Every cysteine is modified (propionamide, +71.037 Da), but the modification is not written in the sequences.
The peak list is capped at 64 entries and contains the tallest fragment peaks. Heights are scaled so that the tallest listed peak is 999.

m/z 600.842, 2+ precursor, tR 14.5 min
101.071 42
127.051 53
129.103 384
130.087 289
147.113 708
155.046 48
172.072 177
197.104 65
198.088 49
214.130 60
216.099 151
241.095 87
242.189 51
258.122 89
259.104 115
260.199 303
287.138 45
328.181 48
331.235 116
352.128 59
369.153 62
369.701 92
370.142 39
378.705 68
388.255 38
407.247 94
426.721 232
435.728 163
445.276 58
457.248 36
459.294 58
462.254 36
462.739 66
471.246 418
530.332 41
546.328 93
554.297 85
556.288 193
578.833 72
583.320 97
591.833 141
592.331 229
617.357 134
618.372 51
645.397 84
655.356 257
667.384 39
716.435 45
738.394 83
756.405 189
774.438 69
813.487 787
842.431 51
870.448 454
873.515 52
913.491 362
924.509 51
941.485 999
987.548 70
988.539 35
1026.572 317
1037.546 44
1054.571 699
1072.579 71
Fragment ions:
129.10 → y1-H2O
130.09 → y1-NH3
147.11 → y1
197.10 → b2-NH3
198.09 → int TN-H2O
214.13 → b2
216.10 → int TN
242.19 → y2-H2O
260.20 → y2
287.14 → int TNA
328.18 → b6++
331.24 → y3
369.70 → b7-H2O++
378.71 → b7++
426.72 → b8-H2O++
435.73 → b8++
445.28 → y4
462.74 → b9-NH3++
471.25 → b9++
546.33 → y5
556.29 → b5
591.83 → p-H2O++
592.33 → p-NH3++
645.40 → y6
655.36 → b6
738.39 → b7-H2O
756.41 → b7
774.44 → y7
870.45 → b8
873.52 → y8
913.49 → a9
941.49 → b9
987.55 → y9
1026.57 → a10
1037.55 → b10-NH3
1054.57 → b10
Best candidate: GRNVEVTNALK
Confidence: 99%
Neutral mass: 1199.669 Da
Order not shown by the fragments: G1-R2

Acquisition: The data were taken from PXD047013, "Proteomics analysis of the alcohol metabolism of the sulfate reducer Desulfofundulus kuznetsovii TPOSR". Source species: Desulfofundulus sp. TPOSR. Recorded for this sample: strain: TPOSR (DSM 110707); genome: GCF_011393055.1; material: cells; treatment: lactate (20 mM) as electron donor; time: mid-exponential phase. The protease here was trypsin. Acquisition details: instrument Orbitrap Exploris 480, fragmentation HCD.